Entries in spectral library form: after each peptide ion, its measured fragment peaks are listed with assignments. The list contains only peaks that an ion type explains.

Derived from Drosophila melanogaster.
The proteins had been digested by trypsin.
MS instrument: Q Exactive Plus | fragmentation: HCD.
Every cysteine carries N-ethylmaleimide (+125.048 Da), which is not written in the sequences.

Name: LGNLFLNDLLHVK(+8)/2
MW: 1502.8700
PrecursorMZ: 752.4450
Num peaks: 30
110.072 117 imm. H
120.081 352 imm. F
137.117 144 y1-H2O+
155.127 186 y1+
171.113 165 b2+
199.181 66 internal LL-CO
200.140 148 internal NL-CO
227.175 79 internal LL
228.134 98 internal NL
233.165 70 internal LF-CO
237.135 93 internal HV
254.196 138 y2+
261.160 74 internal LF
285.156 999 b3+
370.245 344 a4+
391.255 314 y3+
398.240 184 b4+
432.224 89 internal GNLF
504.339 102 y4+
517.313 91 a5+
528.283 146 b5-NH3+
545.309 132 b5+
617.423 120 y5+
695.900 75 y12++
732.450 90 y6+
743.932 118 precursor-NH3++
846.492 511 y7+
959.577 669 y8+
1106.646 719 y9+
1219.735 85 y10+
Probability: 0.99

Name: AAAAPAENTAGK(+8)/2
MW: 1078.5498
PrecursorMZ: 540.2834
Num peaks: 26
115.087 170 a2+
137.117 30 y1-H2O+
141.102 27 internal AP-CO
143.082 374 b2+
169.097 188 internal AP
212.149 23 y2+
214.119 999 b3+
240.134 83 internal AAP
257.161 237 a4+
285.156 239 b4+
298.140 12 internal PAE
311.171 13 internal AAAP
384.233 24 y4+
398.208 657 y8++
412.183 18 internal PAEN
433.727 114 y9++
498.277 31 y5+
513.230 15 internal PAENT
584.267 28 internal PAENTA
627.319 42 y6+
698.357 74 y7+
777.398 37 y8-H2O+
778.388 21 y8-NH3+
795.409 979 y8+
866.446 97 y9+
937.484 86 y10+
Probability: 0.99

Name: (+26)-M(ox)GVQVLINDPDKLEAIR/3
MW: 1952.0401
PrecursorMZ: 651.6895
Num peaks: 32
167.082 92 b2-CH4SO+
175.119 140 y1+
185.128 126 internal AI
199.181 240 internal LI-CO
200.140 168 internal VQ-CO
227.176 107 internal LI
228.134 164 internal VQ
231.080 281 b2+
302.154 999 a3+
330.148 350 b3+
341.219 101 internal QVL
458.207 234 b4+
471.275 340 y8++
557.276 228 b5+
585.808 173 y10++
601.367 97 y5+
630.355 306 precursor-CH4SO+++
642.352 333 y11++
646.012 117 precursor-NH3+++
670.360 78 b6+
698.894 735 y12++
748.428 531 y13++
803.454 150 y14-H2O++
803.946 589 y14-NH3++
812.458 652 y14++
861.992 87 y15++
862.492 108 y15++ iso1
890.505 98 y16++
941.542 332 y8+
1056.570 76 y9+
1170.610 162 y10+
1283.698 77 y11+
Probability: 0.90

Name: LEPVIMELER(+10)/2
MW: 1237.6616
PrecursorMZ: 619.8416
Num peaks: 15
86.097 913 imm. L/I
102.055 109 imm. E
169.134 511 internal PV-CO
185.128 125 y1+
197.129 580 internal PV
215.139 467 a2+
243.134 322 b2+
310.213 132 internal PVI
427.255 61 y3+
498.775 999 y8++
556.297 107 y4+
687.338 321 y5+
800.422 657 y6+
899.491 125 y7+
996.543 549 y8+
Probability: 0.99

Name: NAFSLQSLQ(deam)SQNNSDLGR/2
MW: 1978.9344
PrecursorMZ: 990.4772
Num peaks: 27
158.093 187 a2+
175.119 502 y1+
186.087 449 b2+
201.124 241 internal SL
232.141 491 y2+
316.130 191 b3-NH3+
333.156 598 b3+
345.225 426 y3+
402.177 306 b4-H2O+
420.188 324 b4+
515.263 285 b5-H2O+
516.246 174 b5-NH3+
547.284 172 y5+
661.329 273 b6+
775.369 478 y7+
886.399 184 y8-NH3+
903.430 348 y8+
973.462 298 b9-NH3+
1101.499 174 y10-H2O+
1119.501 982 y10+
1232.592 536 y11+
1301.609 170 b12-H2O+
1302.610 240 b12-H2O+ iso1
1319.624 999 b12+
1430.657 326 y13-NH3+
1447.673 683 y13+
1647.798 466 y15+
Probability: 0.98